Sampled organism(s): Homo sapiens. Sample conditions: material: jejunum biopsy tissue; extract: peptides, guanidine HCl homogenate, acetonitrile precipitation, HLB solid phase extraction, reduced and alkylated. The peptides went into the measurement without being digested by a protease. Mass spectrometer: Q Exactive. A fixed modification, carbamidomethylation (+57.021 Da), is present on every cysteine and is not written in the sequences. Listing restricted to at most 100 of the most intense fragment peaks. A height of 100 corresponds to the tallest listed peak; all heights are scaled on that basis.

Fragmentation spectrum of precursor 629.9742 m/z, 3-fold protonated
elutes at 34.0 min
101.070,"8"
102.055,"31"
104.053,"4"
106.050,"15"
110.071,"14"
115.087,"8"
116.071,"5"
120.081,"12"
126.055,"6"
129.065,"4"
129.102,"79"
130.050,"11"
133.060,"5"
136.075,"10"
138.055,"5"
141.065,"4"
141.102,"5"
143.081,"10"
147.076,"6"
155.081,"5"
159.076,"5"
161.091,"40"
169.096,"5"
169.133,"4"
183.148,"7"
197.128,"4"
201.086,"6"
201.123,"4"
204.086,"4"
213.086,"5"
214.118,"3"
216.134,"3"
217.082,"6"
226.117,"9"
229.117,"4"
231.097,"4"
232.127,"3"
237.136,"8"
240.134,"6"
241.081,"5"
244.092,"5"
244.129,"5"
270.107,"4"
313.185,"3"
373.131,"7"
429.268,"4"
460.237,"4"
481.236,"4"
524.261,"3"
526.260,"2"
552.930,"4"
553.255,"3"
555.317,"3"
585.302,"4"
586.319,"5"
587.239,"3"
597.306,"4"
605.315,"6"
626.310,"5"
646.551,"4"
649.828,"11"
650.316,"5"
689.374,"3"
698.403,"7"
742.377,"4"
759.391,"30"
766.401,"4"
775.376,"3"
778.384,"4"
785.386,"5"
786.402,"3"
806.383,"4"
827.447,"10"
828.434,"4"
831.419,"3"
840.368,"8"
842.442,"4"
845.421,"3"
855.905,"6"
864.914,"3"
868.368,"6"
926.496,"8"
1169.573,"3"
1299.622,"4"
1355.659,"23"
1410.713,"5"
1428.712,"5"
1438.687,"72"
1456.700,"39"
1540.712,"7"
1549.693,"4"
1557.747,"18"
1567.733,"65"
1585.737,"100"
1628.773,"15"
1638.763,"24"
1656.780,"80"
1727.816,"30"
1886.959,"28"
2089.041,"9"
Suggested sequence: VHKSFVEVNEEGTEAAAA
Estimated probability: 99%
Also possible: -
Modified residues: none; Elemental formula: C81H126N22O30; Theoretical neutral mass: 1886.9010 Da; Bond coverage: 11 of 17; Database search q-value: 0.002; Order not shown by the fragments: V1-H2, K3-V6, N9-E10
Ions assigned: 102.055 -> immonium E, 110.071 -> immonium H, 120.081 -> immonium F, 141.065 -> GT-H2O internal, 143.081 -> y2-H2O, 159.076 -> GT internal, 161.091 -> y2, 201.086 -> EA internal, 201.123 -> VE-CO internal, 213.086 -> TE-H2O internal, 214.118 -> y3-H2O, 216.134 -> KS internal, 229.117 -> VE internal, 231.097 -> TE internal, 232.127 -> y3, 237.136 -> b2, 244.092 -> NE internal, 373.131 -> NEE internal, 585.302 -> b10(2+), 649.828 -> b11(2+), 698.403 -> b6, 827.447 -> b7, 855.905 -> b16-NH3(2+), 926.496 -> b8, 1169.573 -> b10, 1355.659 -> b12, 1428.712 -> a13, 1438.687 -> b13-H2O, 1456.700 -> b13, 1557.747 -> a14, 1567.733 -> b14-H2O, 1585.737 -> b14, 1638.763 -> b15-H2O, 1656.780 -> b15, 1727.816 -> b16